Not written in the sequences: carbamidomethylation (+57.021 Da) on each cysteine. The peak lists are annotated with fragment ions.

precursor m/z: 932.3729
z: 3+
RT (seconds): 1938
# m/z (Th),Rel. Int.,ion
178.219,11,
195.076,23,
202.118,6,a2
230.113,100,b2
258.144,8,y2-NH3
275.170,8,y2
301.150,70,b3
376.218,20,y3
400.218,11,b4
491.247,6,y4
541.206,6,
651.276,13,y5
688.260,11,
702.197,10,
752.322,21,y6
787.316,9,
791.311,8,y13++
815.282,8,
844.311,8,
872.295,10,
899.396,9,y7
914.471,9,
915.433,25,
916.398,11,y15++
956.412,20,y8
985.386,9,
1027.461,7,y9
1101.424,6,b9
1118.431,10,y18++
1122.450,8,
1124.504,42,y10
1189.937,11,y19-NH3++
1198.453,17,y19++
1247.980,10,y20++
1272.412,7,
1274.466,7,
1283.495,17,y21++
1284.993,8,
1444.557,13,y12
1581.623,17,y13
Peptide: TQAVCCEDHIHCCPAGFTCDTQK
Certainty: very strong, 99%
Molecular formula: C111H171N35O40S5; Theoretical neutral mass: 2794.1026 Da; Intensity explained: 73%; From protein: Progranulin (GRN, P28799); Location: 310-332; Cleavage: one end was not made by the enzyme

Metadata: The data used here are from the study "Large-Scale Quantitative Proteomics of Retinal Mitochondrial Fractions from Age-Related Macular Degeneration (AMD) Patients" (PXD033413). The material is from Homo sapiens. Recorded for this sample: material: retinal pigment epithelium, organelle-enriched fraction; clinical group: early AMD (Minnesota Grading System stage 2). The peptides come from proteins digested with trypsin. Mass spectrometer: Orbitrap Fusion Lumos.